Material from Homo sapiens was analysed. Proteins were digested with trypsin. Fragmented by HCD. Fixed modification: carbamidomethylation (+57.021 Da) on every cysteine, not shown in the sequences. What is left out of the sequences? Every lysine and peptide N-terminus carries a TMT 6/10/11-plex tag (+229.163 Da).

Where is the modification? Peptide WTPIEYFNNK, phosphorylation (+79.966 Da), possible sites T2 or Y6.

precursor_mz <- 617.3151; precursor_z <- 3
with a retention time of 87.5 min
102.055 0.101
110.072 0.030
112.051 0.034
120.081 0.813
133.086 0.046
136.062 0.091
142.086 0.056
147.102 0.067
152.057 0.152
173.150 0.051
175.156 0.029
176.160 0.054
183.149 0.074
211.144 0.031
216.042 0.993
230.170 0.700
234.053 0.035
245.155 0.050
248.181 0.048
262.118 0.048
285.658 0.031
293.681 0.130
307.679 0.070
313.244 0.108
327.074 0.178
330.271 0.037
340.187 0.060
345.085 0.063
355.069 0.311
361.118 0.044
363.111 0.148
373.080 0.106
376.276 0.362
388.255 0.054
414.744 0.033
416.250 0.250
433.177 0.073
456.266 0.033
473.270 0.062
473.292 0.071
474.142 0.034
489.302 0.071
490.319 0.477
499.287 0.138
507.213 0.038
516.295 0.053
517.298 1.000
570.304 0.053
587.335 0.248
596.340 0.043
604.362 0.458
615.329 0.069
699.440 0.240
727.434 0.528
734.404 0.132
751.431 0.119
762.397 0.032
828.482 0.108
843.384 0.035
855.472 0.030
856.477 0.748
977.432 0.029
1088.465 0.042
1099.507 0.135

The site is Y6: WTPIEY[Phospho]FNNK. The site that agrees with b2 at 517.298, b4 at 727.434 and b5 at 856.477 is Y6 and not T2.

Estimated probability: 0.99
Assignments: Imm-E (102.055) | Imm-F (120.081) | PI-CO internal (183.149) | PI internal (211.144) | Imm-Y(ph) (216.042) | intact tag (230.170) | FN internal (262.118) | PIE internal (340.187) | EY[Phospho]-CO internal (345.085) | EY[Phospho]-H2O internal (355.069) | EY[Phospho] internal (373.080) | y1 (376.276) | a1 (388.255) | b1 (416.250) | y2-NH3 (473.292) | a2 (489.302) | y2 (490.319) | b2-H2O (499.287) | b2 (517.298) | y3-NH3 (587.335) | b3-H2O (596.340) | y3 (604.362) | a4 (699.440) | b4 (727.434) | y4-NH3 (734.404) | y4 (751.431) | a5 (828.482) | b5 (856.477) | y5-NH3 (977.432) | b6 (1099.507)